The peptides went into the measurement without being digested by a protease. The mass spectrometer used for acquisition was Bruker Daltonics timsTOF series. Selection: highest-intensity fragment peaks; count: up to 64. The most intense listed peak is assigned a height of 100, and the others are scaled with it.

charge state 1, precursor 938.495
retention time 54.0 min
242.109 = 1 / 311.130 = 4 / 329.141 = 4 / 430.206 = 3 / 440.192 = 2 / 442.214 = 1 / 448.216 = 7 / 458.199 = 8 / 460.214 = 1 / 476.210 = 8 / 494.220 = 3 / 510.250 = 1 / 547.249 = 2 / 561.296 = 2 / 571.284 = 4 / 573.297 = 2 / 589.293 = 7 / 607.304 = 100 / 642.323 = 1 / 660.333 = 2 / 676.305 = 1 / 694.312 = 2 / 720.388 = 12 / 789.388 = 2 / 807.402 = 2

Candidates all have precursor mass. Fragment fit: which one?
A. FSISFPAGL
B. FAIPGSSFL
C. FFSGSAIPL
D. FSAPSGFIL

The answer is B, FAIPGSSFL. Ion matches (b and y): 1 for A, 6 for B, 1 for C and 3 for D.

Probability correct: 99%
Marked peaks: y6 (607.30) | y7 (720.39) | PGSSF internal (476.21) | y6-18 (589.29) | PGSS internal (329.14) | b7 (660.33) | b6 (573.30) | b8 (807.40) | b8-18 (789.39) | y5 (510.25) | b7-18 (642.32) | PGS internal (242.11)